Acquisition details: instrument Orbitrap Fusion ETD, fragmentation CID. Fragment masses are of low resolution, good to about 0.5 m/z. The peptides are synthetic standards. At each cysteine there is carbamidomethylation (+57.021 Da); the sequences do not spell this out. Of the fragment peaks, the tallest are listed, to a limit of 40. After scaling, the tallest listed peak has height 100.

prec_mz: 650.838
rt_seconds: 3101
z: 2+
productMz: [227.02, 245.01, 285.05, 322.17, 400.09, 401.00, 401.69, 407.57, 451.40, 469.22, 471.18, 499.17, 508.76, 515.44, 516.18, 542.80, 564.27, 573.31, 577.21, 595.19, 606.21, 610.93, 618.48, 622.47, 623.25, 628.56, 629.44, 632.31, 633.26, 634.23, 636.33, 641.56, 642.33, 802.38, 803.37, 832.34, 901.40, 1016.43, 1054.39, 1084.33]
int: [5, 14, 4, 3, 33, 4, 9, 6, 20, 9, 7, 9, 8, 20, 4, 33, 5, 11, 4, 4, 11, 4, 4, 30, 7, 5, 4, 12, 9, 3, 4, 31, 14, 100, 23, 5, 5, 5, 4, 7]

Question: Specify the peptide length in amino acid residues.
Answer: It has 10 residues.

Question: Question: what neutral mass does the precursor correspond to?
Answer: Multiplying (m/z − 1.00728) by 2 gives a neutral mass of 1299.661 Da.

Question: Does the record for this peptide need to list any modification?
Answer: Yes, it has acetylation on the N-terminus.

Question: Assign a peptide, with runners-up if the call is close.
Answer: (ac)-LEDVPVHFFR, probable, 90%

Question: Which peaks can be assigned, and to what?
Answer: 285.05 = b2, 322.17 = y2, 400.09 = b3, 401.00 = b3+i, 401.69 = y6^2, 451.40 = y7^2, 469.22 = y3, 471.18 = a4, 499.17 = b4, 508.76 = y8^2, 573.31 = y9^2, 606.21 = y4, 641.56 = precursor-H2O^2, 802.38 = y6, 803.37 = y6+i, 832.34 = b7, 901.40 = y7, 1016.43 = y8

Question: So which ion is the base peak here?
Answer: m/z 802.38 = y6; the last 6 residues (PVHFFR), charge 1+.